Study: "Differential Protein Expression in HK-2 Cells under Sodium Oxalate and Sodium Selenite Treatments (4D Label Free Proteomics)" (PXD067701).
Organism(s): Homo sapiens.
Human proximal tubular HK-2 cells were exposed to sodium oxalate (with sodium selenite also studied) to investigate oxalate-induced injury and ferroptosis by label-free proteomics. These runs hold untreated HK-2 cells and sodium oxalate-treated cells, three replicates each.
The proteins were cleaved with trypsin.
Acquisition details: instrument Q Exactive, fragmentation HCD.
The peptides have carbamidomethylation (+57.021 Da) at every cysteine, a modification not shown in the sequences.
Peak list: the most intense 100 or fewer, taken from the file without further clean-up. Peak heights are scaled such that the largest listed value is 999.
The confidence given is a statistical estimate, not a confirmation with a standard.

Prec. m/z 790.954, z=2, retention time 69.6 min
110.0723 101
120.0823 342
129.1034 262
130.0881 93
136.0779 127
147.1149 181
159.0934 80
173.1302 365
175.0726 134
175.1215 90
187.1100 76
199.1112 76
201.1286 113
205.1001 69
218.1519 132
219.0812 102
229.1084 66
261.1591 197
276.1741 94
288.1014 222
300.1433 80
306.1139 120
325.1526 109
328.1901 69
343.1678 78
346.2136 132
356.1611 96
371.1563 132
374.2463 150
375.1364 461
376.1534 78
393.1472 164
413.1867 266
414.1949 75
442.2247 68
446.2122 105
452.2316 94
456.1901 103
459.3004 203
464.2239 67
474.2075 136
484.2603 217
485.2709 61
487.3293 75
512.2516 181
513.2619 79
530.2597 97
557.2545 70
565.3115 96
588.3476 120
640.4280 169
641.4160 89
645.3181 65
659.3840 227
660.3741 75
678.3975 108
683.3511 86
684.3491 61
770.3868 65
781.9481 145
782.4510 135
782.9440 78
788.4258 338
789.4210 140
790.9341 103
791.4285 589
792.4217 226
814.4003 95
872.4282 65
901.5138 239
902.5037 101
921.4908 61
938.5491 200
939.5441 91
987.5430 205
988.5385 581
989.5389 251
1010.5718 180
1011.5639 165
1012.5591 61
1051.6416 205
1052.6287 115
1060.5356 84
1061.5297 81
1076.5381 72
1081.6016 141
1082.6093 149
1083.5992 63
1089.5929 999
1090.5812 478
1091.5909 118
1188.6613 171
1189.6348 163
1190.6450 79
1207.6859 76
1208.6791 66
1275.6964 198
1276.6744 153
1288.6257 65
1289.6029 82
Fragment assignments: 147.1149 y1 +K, 261.1591 y2 +N, 374.2463 y3 +L, 487.3293 y4 +I, 938.5491 y8, 1051.6416 y9 +I, 530.2597 b5, 129.1034 y1-H2O, 130.0881 y1-NH3, 356.1611 b3-H2O, 413.1867 b4-H2O, 512.2516 b5-H2O, 1189.6348 b11-H2O, 199.1112 a2, 781.9481 precursor-H2O(2+), 452.2316 int(ISNH), 110.0723 immonium H, 120.0823 immonium F, 782.4510 precursor-H2O(2+)+i, 939.5441 y8+i, 1190.6450 b11-H2O+i
Ranked matches:
1. EPFGVISNHLILNK (confidence 0.99)
Modifications: none; Bonds covered: 6 of 13; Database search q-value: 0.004; Protein match: Matrin-3 (MATR3, P43243); Location: 420-433; Protein's organism: Homo sapiens; Cleavage: one end was not made by the enzyme